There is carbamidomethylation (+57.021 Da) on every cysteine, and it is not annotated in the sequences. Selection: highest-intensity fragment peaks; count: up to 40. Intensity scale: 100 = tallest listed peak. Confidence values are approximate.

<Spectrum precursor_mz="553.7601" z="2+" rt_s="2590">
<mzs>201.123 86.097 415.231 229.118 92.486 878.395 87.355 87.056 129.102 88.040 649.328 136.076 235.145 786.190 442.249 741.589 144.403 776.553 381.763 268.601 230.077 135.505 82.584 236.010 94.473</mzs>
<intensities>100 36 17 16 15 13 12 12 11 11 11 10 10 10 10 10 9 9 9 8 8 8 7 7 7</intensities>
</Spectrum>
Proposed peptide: DINDSFGPNK
Probability: 90%
Molecular formula: C47H71N13O18
Precursor mass error: +1.5 ppm
Share of listed intensity explained: 62%
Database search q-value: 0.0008
Source protein: Aspartyl aminopeptidase (DNPEP, A0A671YWU3)
Order not fixed by the main ion series: D1-I2, N3-D4, S5-F6, G7-K10
Identified fragments: {"a2": 201.123, "Imm-L/I": 86.097, "y4": 415.231, "b2": 229.118, "y8": 878.395, "Imm-N": 87.056, "y1-18": 129.102, "a1": 88.040, "y6": 649.328, "internal ND": 230.077}

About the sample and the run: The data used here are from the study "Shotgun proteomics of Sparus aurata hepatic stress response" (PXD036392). The sample was sourced from Sparus aurata. The peptides result from digestion with trypsin. The instrument was Q Exactive.